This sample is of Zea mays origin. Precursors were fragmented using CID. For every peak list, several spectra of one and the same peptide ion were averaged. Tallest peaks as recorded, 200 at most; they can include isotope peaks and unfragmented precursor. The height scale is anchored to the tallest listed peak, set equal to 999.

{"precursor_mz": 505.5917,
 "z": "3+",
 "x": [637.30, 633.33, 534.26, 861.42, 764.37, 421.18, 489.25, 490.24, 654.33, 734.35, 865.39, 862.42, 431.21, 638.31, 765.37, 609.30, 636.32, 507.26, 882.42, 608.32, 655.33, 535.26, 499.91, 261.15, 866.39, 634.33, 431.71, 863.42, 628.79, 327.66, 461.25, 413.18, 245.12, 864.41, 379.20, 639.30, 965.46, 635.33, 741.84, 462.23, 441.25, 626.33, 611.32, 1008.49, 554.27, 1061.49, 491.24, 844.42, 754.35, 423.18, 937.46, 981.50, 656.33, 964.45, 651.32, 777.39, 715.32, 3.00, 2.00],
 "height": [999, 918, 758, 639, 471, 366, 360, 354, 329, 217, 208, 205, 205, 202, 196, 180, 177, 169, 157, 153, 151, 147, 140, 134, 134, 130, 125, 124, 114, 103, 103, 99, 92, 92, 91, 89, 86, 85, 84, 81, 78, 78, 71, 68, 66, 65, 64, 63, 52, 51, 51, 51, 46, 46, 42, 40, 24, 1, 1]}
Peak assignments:
261.15  y_2 +NK
421.18  y_3 +C(cam)
534.26  y_4 +I
633.33  y_5 +V
764.37  y_6 +M
861.42  y_7 +P
431.21  y_7(2+)
1008.49  y_8 +F
637.30  y_10(2+) +QH
507.26  b_4
654.33  b_5 +F
327.66  b_5(2+)
882.42  b_7 +PM
981.50  b_8 +V
628.79  y_10-NH3(2+)
489.25  b_4-H2O
490.24  b_4-NH3
636.32  b_5-H2O
734.35  b_6-NH3
864.41  b_7-H2O
865.39  b_7-NH3
964.45  b_8-NH3
626.33  a_5
499.91  prec-NH3(3+)
245.12  internal FP
379.20  internal LQH
413.18  internal QHF
441.25  internal PMVI
715.32  internal PMVIC(cam)N
431.71  y_7(2+)+i
491.24  b_4-NH3+i
535.26  y_4+i
634.33  y_5+i
635.33  y_5+2i
655.33  b_5+i
656.33  b_5+2i
765.37  y_6+i
862.42  y_7+i
863.42  y_7+2i
866.39  b_7-NH3+i
Matches:
  QLQHFPMVIC(cam)NK	firm
PTMs: carbamidomethylation on C10; Molecular formula: C67H107N19O17S2; Calculated monoisotopic mass: 1513.7534 Da; Matched intensity: 86%; Cleavages seen: 8 of 11